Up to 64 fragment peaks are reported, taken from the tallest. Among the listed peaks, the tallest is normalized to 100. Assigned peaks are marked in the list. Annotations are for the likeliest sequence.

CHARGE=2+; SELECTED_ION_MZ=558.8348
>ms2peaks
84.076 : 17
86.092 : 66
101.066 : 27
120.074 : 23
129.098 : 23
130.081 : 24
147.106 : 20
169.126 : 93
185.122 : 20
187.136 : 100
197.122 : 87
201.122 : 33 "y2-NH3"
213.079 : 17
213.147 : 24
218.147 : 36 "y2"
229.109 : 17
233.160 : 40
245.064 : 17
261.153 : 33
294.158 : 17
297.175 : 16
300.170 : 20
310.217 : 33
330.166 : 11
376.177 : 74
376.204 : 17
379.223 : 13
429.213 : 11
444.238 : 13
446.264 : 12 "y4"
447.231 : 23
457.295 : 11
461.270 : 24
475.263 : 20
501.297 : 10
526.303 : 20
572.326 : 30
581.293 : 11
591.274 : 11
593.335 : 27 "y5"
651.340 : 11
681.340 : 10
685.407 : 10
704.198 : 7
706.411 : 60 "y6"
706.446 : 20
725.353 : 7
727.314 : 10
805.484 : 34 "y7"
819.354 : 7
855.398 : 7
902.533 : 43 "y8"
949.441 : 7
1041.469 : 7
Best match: TIPVLFDIAK 99%
PTMs: none
Elemental formula: C54H89N11O14
Calculated monoisotopic mass: 1115.6590 Da
Explained intensity: 18%
Backbone bonds with an ion: 6 of 9
Protein match: Alpha-galactosidase (melA, O34645)
Residues: 123-132
Species: Bacillus subtilis

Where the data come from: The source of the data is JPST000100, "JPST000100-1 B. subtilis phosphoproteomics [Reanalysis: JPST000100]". This sample is of Bacillus subtilis origin. Sample conditions: extract: phosphopeptide enrichment. Proteins were cut into peptides with trypsin. The spectra were recorded on TripleTOF 5600.